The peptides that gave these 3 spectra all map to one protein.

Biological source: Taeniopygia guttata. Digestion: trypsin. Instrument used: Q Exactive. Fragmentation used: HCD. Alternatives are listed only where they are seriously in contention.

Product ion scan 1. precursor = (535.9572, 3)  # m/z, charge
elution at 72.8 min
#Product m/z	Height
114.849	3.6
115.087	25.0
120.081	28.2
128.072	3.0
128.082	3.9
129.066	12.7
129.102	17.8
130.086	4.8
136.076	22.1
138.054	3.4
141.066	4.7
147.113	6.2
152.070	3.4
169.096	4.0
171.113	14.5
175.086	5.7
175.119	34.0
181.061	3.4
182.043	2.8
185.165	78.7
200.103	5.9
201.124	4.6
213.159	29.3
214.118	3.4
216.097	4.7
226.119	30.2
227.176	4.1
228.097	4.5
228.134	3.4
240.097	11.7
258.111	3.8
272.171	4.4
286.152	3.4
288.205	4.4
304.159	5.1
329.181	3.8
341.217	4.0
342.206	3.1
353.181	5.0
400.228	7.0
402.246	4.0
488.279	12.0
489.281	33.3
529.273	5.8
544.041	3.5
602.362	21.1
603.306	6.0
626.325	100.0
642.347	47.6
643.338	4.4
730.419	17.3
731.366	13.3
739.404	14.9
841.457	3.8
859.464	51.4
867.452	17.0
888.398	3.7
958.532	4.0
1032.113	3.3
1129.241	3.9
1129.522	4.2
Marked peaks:
m/z 175.119: y1
m/z 272.171: y2
m/z 400.228: y3
m/z 529.273: y4
m/z 626.325: y5
m/z 642.347: b6
m/z 739.404: b7
m/z 867.452: b8
Sequence: KEELAAPQLPEQPR
Certainty: very strong
Likely interfering peptide: LVEQLSNLR [z=2] - b2 213.159, y2 288.205, y3 402.246, y4 489.281, y5 602.362, y6 730.419, y7 859.464, y8 958.532

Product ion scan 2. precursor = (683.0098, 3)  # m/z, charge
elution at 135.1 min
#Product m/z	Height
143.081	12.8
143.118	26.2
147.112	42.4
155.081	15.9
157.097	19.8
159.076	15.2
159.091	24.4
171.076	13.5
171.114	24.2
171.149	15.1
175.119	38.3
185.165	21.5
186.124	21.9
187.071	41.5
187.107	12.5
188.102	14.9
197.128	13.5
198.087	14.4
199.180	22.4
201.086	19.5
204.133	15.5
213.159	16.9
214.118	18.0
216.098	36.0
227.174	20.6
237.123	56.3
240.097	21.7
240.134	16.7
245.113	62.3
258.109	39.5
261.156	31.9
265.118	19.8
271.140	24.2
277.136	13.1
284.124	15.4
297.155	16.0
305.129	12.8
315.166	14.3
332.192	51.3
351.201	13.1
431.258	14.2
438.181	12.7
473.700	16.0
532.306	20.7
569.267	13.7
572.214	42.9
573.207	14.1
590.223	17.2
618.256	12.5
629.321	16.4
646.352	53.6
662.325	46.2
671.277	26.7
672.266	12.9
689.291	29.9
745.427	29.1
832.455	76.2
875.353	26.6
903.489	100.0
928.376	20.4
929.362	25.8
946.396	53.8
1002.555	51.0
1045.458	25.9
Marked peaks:
m/z 147.112: y1
m/z 261.156: y2
m/z 332.192: y3
m/z 431.258: y4
m/z 532.306: y5
m/z 646.352: y6
m/z 745.427: y7
m/z 832.455: y8
m/z 903.489: y9
m/z 1002.555: y10
m/z 258.109: b2
m/z 590.223: b5
m/z 689.291: b6
m/z 875.353: b8
m/z 946.396: b9
m/z 1045.458: b10
m/z 315.166: y3-NH3
m/z 629.321: y6-NH3
m/z 240.097: b2-H2O
m/z 572.214: b5-H2O
m/z 671.277: b6-H2O
m/z 672.266: b6-NH3
m/z 928.376: b9-H2O
m/z 929.362: b9-NH3
m/z 143.118: internal AV-CO
m/z 157.097: internal VG
m/z 159.076: internal AS
m/z 171.114: internal AV
m/z 186.124: internal VN-CO
m/z 187.071: internal GE
m/z 187.107: internal SV
m/z 188.102: internal NT-CO
m/z 198.087: internal NT-H2O
m/z 201.086: internal EA
m/z 214.118: internal VN
m/z 216.098: internal NT
Sequence: EQANM(+15.99)VGEAVVASVNTVANK
Certainty: very strong

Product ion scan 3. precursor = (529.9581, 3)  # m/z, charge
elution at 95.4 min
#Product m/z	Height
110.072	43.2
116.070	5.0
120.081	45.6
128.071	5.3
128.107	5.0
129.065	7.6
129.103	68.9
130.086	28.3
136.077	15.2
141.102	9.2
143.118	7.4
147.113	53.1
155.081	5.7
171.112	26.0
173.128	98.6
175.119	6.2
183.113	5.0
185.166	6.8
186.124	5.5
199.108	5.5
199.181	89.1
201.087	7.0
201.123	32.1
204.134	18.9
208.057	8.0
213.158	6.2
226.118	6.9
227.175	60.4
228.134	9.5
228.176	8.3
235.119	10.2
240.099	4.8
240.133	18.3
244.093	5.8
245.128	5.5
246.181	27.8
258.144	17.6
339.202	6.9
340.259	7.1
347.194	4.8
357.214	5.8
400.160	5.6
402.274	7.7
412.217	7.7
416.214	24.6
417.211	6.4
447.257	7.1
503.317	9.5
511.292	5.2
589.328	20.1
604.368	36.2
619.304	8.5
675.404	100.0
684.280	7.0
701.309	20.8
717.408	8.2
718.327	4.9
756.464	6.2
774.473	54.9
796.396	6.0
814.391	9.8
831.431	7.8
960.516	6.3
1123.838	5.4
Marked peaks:
m/z 147.113: y1
m/z 246.181: y2
m/z 173.128: y3++
m/z 402.274: y4
m/z 503.317: y5
m/z 604.368: y6
m/z 675.404: y7
m/z 774.473: y8
m/z 201.123: b2
m/z 701.309: b7
m/z 814.391: b8
m/z 129.103: y1-H2O
m/z 130.086: y1-NH3
m/z 756.464: y8-H2O
m/z 183.113: b2-H2O
m/z 684.280: b7-NH3
m/z 129.065: internal GA
m/z 143.118: internal VA-CO
m/z 171.112: internal VA
m/z 185.166: internal IV-CO
m/z 201.087: internal AE
m/z 213.158: internal IV
m/z 228.134: internal NI
m/z 240.133: internal TGV-H2O
m/z 244.093: internal EN
m/z 258.144: internal TGV
m/z 357.214: internal TGVV
Sequence: TVEGAENIVATTGVVK
Certainty: very strong

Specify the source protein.
Gamma-synuclein (SNCG, H0Z5R0).

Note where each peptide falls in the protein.
EQANMVGEAVVASVNTVANK (61-80), TVEGAENIVATTGVVK (81-96), KEELAAPQLPEQPR (97-110).

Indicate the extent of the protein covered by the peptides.
The sequence coverage is 50 of 180 residues, equal to 28%.